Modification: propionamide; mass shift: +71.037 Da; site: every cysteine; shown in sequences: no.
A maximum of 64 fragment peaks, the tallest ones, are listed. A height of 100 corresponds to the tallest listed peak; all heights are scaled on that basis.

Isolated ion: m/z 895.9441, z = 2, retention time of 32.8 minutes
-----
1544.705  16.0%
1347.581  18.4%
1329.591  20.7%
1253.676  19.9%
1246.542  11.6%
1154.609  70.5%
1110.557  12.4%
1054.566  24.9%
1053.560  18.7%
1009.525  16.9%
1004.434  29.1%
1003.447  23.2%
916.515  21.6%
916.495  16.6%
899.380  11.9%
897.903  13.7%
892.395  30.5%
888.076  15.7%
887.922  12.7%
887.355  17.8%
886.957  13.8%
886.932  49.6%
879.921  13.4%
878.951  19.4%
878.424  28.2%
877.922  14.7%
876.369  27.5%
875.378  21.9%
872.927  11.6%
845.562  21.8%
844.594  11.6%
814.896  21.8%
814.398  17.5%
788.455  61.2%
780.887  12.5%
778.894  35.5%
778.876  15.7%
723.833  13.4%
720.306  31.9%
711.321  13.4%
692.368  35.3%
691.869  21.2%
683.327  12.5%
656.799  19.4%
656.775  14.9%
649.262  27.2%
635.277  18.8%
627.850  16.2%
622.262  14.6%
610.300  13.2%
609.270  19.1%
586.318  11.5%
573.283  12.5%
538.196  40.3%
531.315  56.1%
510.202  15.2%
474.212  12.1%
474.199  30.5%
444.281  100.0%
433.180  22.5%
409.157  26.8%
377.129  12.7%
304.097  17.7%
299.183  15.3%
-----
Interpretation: YACEVTHQGLSSPVTK, probability 99%
Modifications: only the fixed ones
Mass error: +3.8 ppm
Share of listed intensity explained: 54%
Backbone bonds with an ion: 10 of 15
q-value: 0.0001
Labelled peaks:
  304.10 int. CE
  409.16 b3
  444.28 y4
  474.20 int. ACEV
  510.20 a4
  531.32 y5
  538.20 b4
  622.26 b11-NH3^2+
  691.87 y13^2+
  692.37 y13^2+ isotope
  720.31 b6-H2O
  778.89 y14^2+
  788.46 y8
  814.40 y15^2+
  814.90 y15^2+ isotope
  875.38 b7
  886.93 p-H2O^2+
  916.52 y9
  1003.45 b8
  1053.56 y10
  1154.61 y11
  1253.68 y12
  1329.59 b12-H2O
  1347.58 b12

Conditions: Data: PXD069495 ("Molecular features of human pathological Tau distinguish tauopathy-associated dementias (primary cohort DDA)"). Species: Homo sapiens. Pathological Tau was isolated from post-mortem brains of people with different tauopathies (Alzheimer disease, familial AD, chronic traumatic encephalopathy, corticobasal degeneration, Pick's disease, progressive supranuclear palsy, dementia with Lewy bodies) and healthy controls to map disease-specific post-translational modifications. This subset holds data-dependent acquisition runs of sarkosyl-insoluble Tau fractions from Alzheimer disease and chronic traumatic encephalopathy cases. The sample: material: cerebral cortex; clinical group: Alzheimer disease; extract: sarkosyl-insoluble fraction. enzyme=trypsin. The experiment used timsTOF Pro as its mass spectrometer.